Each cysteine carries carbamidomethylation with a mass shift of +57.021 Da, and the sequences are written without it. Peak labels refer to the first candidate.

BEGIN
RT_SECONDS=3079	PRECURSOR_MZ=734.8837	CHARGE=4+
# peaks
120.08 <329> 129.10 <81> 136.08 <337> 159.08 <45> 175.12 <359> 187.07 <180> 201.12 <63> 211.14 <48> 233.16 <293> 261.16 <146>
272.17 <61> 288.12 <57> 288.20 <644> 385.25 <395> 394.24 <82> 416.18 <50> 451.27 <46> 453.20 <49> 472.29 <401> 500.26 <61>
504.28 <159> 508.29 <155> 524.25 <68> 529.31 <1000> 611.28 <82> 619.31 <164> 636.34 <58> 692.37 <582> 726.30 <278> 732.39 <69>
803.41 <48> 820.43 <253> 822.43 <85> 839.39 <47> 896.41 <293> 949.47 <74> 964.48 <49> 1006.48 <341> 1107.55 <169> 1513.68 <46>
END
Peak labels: imm F (120.08); imm Y (136.08); int(GT) (159.08); y1 (175.12); int(GE) (187.07); int(LS) (201.12); int(PI) (211.14); int(FL-CO) (233.16); int(FL) (261.16); int(TGE) (288.12); y2 (288.20); y3 (385.25); int(TGEQ) (416.18); y4 (472.29); y5 (529.31); y6 (692.37); y7-NH3 (803.41); y7 (820.43); y8 (949.47); y10 (1107.55)
Interpretation: EAAVRFQHVGTSVFLSVTGEQYGSPIR selected as M+1
Match probability: 0.90
Chemical formula: C131H203N37O40 | Calculated mass: 2934.4988 Da | Matched intensity: 71% | Backbone bonds with an ion: 9 of 26 | Source protein: Stromal cell-derived factor 2-like protein 1 (SDF2L1, Q9HCN8) | Stretches of unproven order: E1-V17, T18-G19

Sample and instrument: The sample material stems from Homo sapiens. The digesting enzyme was trypsin. The technique used to fragment the peptides was HCD.